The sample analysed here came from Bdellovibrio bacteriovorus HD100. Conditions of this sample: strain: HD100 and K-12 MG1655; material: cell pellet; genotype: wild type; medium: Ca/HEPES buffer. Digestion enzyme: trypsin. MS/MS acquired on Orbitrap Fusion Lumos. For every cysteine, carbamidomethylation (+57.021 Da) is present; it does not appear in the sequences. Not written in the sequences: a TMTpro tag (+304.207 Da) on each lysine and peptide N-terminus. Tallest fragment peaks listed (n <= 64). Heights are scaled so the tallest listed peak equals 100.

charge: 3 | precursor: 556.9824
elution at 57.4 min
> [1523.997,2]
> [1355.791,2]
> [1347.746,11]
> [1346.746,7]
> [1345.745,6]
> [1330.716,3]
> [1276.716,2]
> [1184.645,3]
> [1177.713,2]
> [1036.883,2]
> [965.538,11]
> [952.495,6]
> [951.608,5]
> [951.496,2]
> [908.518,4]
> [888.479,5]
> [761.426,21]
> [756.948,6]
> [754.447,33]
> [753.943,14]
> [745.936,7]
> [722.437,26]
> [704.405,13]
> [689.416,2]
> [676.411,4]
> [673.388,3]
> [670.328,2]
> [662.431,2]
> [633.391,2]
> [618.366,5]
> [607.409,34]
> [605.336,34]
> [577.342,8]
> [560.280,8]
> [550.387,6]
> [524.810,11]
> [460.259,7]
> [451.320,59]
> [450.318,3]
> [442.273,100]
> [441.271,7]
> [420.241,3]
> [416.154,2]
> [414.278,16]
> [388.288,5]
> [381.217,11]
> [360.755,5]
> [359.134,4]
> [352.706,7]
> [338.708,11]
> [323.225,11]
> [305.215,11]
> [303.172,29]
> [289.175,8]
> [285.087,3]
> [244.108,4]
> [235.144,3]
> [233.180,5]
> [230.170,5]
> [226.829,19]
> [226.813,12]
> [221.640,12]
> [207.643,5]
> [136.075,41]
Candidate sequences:
- HYVGWDGVK, 99%
Error: -1.6 ppm
Share of listed intensity explained: 64%
From protein: Lysine 2,3-aminomutase (kamA, Q6MI32)
Observed mass: 1667.925 Da
Ion assignments:
  136.075 immonium Y
  221.640 b_1++
  244.108 internal-GW
  303.172 b_2++
  305.215 intact tag
  352.706 b_3++
  359.134 internal-GWD
  381.217 b_4++
  414.278 a_1
  416.154 internal-GWDG
  442.273 b_1
  451.320 y_1
  550.387 y_2
  560.280 b_7++
  577.342 a_2
  605.336 b_2
  607.409 y_3
  676.411 a_3
  704.405 b_3
  722.437 y_4
  761.426 b_4
  908.518 y_5
  965.538 y_6